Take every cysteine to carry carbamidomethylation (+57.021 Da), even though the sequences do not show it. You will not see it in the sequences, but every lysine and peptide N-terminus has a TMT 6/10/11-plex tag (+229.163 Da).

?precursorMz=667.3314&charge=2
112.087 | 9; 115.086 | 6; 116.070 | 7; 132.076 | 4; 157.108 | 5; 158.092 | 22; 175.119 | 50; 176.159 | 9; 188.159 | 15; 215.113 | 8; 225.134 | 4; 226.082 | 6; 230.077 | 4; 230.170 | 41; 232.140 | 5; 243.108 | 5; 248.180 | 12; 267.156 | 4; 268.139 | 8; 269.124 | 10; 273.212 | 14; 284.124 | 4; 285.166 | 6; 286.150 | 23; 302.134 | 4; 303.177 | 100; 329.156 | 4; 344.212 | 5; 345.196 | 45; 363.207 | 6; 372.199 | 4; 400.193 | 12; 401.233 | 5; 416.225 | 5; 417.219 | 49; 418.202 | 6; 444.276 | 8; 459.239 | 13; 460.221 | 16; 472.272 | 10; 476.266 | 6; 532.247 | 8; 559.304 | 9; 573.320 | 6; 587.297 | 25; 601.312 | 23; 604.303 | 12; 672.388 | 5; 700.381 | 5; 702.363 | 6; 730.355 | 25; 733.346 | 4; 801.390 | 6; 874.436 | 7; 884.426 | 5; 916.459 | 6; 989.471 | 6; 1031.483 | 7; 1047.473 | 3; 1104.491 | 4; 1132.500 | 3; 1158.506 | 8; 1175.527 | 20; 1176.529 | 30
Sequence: GGGAEEATEAGR (0.99)
Modifications: only the fixed ones; Molecular formula: C50[13C]4H89N16[15N]O22; Share of listed intensity explained: 49%; Bonds covered: 10 of 11; Protein match: Gamma-taxilin (TXLNG, Q9NUQ3); Residues: 13-24; Organism: Homo sapiens
Peak assignments:
112.087 | 9 (Imm-R-NH3); 115.086 | 6 (unknown); 116.070 | 7 (unknown); 132.076 | 4 (unknown); 157.108 | 5 (y1-H2O+); 158.092 | 22 (y1-NH3+); 175.119 | 50 (y1+); 176.159 | 9 (unknown); 188.159 | 15 (unknown); 215.113 | 8 (y2-NH3+); 225.134 | 4 (unknown); 226.082 | 6 (unknown); 230.077 | 4 (unknown); 230.170 | 41 (whole tag); 232.140 | 5 (y2+); 243.108 | 5 (unknown); 248.180 | 12 (unknown); 267.156 | 4 (unknown); 268.139 | 8 (unknown); 269.124 | 10 (unknown); 273.212 | 14 (unknown); 284.124 | 4 (int(EAT-H2O)); 285.166 | 6 (y3-H2O+); 286.150 | 23 (y3-NH3+); 302.134 | 4 (int(EAT)); 303.177 | 100 (y3+); 329.156 | 4 (unknown); 344.212 | 5 (b2+); 345.196 | 45 (unknown); 363.207 | 6 (unknown); 372.199 | 4 (unknown); 400.193 | 12 (unknown); 401.233 | 5 (b3+); 416.225 | 5 (unknown); 417.219 | 49 (unknown); 418.202 | 6 (unknown); 444.276 | 8 (a4+); 459.239 | 13 (unknown); 460.221 | 16 (unknown); 472.272 | 10 (b4+); 476.266 | 6 (unknown); 532.247 | 8 (unknown); 559.304 | 9 (unknown); 573.320 | 6 (a5+); 587.297 | 25 (unknown); 601.312 | 23 (b5+); 604.303 | 12 (y6+); 672.388 | 5 (unknown); 700.381 | 5 (unknown); 702.363 | 6 (a6+); 730.355 | 25 (b6+); 733.346 | 4 (y7+); 801.390 | 6 (b7+); 874.436 | 7 (unknown); 884.426 | 5 (b8-H2O+); 916.459 | 6 (unknown); 989.471 | 6 (unknown); 1031.483 | 7 (b9+); 1047.473 | 3 (y11+); 1104.491 | 4 (unknown); 1132.500 | 3 (unknown); 1158.506 | 8 (unknown); 1175.527 | 20 (unknown); 1176.529 | 30 (unknown)

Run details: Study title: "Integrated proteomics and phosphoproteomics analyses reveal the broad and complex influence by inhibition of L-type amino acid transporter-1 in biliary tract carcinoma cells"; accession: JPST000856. The sample originates from Homo sapiens. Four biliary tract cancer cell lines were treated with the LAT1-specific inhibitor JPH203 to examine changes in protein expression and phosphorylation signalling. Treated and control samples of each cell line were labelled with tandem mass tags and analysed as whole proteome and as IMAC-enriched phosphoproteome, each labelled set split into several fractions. Experimental condition: strain: KKU-100; material: biliary tract cancer cells; extract: whole proteome. The proteins were cleaved with trypsin. Instrument | Q Exactive.